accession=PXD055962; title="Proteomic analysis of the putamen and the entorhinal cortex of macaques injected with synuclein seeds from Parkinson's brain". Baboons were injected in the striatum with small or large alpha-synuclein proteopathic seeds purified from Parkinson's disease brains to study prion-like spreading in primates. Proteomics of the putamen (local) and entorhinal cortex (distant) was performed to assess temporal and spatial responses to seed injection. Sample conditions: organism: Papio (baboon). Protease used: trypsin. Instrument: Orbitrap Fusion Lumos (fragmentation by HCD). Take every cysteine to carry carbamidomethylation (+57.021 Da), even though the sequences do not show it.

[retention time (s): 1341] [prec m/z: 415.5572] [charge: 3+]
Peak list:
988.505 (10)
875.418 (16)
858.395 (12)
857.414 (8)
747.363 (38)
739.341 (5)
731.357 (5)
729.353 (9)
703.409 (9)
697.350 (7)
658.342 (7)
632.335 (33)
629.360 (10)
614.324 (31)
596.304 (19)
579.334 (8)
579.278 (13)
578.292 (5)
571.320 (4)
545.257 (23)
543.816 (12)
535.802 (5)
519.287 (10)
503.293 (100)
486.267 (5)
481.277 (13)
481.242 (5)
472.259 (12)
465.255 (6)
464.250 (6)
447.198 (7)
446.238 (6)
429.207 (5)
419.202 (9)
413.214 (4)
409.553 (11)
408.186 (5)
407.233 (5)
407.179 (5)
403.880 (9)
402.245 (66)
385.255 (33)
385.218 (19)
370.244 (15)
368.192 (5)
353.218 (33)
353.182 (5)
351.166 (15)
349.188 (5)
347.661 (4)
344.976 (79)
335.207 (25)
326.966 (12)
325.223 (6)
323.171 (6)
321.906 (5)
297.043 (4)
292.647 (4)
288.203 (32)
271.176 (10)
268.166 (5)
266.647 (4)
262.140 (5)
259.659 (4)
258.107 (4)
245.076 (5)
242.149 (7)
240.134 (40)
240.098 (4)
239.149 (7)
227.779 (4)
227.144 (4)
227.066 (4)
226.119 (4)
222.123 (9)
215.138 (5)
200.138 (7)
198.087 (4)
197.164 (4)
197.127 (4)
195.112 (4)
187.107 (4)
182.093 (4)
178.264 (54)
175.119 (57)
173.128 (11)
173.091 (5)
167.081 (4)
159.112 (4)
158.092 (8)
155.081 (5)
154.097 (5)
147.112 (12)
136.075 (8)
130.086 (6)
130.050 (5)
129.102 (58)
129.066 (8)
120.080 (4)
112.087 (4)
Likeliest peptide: QKLQDETNLR (very high)
Mods: none; Theoretical neutral mass: 1243.6521 Da; Protein: Glial fibrillary acidic protein (GFAP, A0A2I3NFW1)
Peak annotations: [(112.087, "Imm-R-NH3"), (120.080, "b2-H2O^2+"), (158.092, "y1-NH3"), (175.119, "y1"), (227.066, "internal-DE-H2O"), (239.149, "b2-H2O"), (240.134, "b2-NH3"), (242.149, "internal-LQ"), (245.076, "internal-DE"), (271.176, "y2-NH3"), (288.203, "y2"), (353.218, "b3-NH3"), (370.244, "b3"), (385.218, "y3-NH3"), (402.245, "y3"), (409.553, "p-H2O^3+"), (429.207, "y7-H2O^2+"), (481.277, "b4-NH3"), (486.267, "y4-NH3"), (503.293, "y4"), (596.304, "b5-NH3"), (614.324, "y5-H2O"), (632.335, "y5"), (729.353, "y6-H2O"), (747.363, "y6"), (857.414, "y7-H2O"), (858.395, "y7-NH3"), (875.418, "y7"), (988.505, "y8")]